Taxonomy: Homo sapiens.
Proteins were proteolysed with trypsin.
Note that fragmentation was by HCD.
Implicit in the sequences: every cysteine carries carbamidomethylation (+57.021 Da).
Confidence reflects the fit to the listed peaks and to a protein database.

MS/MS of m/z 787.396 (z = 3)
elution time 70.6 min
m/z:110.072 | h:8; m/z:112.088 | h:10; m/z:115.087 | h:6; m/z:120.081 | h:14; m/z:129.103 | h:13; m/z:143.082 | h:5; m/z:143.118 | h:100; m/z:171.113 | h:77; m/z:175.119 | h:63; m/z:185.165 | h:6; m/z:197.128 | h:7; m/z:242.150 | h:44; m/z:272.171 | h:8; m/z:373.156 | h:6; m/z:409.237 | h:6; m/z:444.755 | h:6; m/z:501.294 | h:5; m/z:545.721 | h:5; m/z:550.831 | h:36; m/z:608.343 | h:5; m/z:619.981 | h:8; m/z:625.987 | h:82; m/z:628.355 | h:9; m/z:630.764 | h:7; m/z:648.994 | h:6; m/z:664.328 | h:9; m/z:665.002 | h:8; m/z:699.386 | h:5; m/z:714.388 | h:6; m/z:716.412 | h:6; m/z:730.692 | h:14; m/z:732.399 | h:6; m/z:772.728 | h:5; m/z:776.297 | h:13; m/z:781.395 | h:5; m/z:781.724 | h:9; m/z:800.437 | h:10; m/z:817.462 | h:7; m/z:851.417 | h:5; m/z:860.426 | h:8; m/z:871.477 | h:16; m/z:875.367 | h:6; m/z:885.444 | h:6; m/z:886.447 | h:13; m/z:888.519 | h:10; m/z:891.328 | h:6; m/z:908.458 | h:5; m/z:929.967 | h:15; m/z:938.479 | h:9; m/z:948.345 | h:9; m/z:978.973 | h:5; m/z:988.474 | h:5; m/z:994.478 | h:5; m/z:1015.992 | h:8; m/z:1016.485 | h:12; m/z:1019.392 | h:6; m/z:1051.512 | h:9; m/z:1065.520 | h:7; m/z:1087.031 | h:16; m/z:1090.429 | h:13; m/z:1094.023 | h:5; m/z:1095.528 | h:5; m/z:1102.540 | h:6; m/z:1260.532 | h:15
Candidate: AVAAGN[+0.9840]SCRQEDVIATANLSRR - 0.85
Modifications: deamidation on N6; Formula: C94H162N34O35S; Share of listed intensity explained: 64%; Source protein: Talin-1 (TLN1, Q9Y490); Residues: 2189-2210; Observed mass: 2359.166 Da
Peak labels:
m/z:110.072 | h:8 | id:unknown; m/z:112.088 | h:10 | id:imm(R-NH3); m/z:115.087 | h:6 | id:internal-AA-CO; m/z:120.081 | h:14 | id:unknown; m/z:129.103 | h:13 | id:unknown; m/z:143.082 | h:5 | id:internal-AA; m/z:143.118 | h:100 | id:a2; m/z:171.113 | h:77 | id:b2; m/z:175.119 | h:63 | id:y1; m/z:185.165 | h:6 | id:unknown; m/z:197.128 | h:7 | id:unknown; m/z:242.150 | h:44 | id:b3; m/z:272.171 | h:8 | id:unknown; m/z:373.156 | h:6 | id:unknown; m/z:409.237 | h:6 | id:y7++; m/z:444.755 | h:6 | id:y8++; m/z:501.294 | h:5 | id:y9++; m/z:545.721 | h:5 | id:unknown; m/z:550.831 | h:36 | id:y10++; m/z:608.343 | h:5 | id:y11++; m/z:619.981 | h:8 | id:unknown; m/z:625.987 | h:82 | id:unknown; m/z:628.355 | h:9 | id:y5-NH3; m/z:630.764 | h:7 | id:b12++; m/z:648.994 | h:6 | id:unknown; m/z:664.328 | h:9 | id:unknown; m/z:665.002 | h:8 | id:unknown; m/z:699.386 | h:5 | id:y6-NH3; m/z:714.388 | h:6 | id:unknown; m/z:716.412 | h:6 | id:y6; m/z:730.692 | h:14 | id:y20+++; m/z:732.399 | h:6 | id:unknown; m/z:772.728 | h:5 | id:unknown; m/z:776.297 | h:13 | id:unknown; m/z:781.395 | h:5 | id:parent-H2O+++; m/z:781.724 | h:9 | id:parent-NH3+++; m/z:800.437 | h:10 | id:y7-NH3; m/z:817.462 | h:7 | id:y7; m/z:851.417 | h:5 | id:unknown; m/z:860.426 | h:8 | id:unknown; m/z:871.477 | h:16 | id:y8-NH3; m/z:875.367 | h:6 | id:unknown; m/z:885.444 | h:6 | id:unknown; m/z:886.447 | h:13 | id:y15-NH3++; m/z:888.519 | h:10 | id:unknown; m/z:891.328 | h:6 | id:unknown; m/z:908.458 | h:5 | id:unknown; m/z:929.967 | h:15 | id:y16-NH3++; m/z:938.479 | h:9 | id:y16++; m/z:948.345 | h:9 | id:unknown; m/z:978.973 | h:5 | id:unknown; m/z:988.474 | h:5 | id:unknown; m/z:994.478 | h:5 | id:unknown; m/z:1015.992 | h:8 | id:y18-NH3++; m/z:1016.485 | h:12 | id:y18-NH3++ M+1; m/z:1019.392 | h:6 | id:unknown; m/z:1051.512 | h:9 | id:y19-NH3++; m/z:1065.520 | h:7 | id:unknown; m/z:1087.031 | h:16 | id:y20-NH3++; m/z:1090.429 | h:13 | id:unknown; m/z:1094.023 | h:5 | id:unknown; m/z:1095.528 | h:5 | id:y20++; m/z:1102.540 | h:6 | id:unknown; m/z:1260.532 | h:15 | id:b12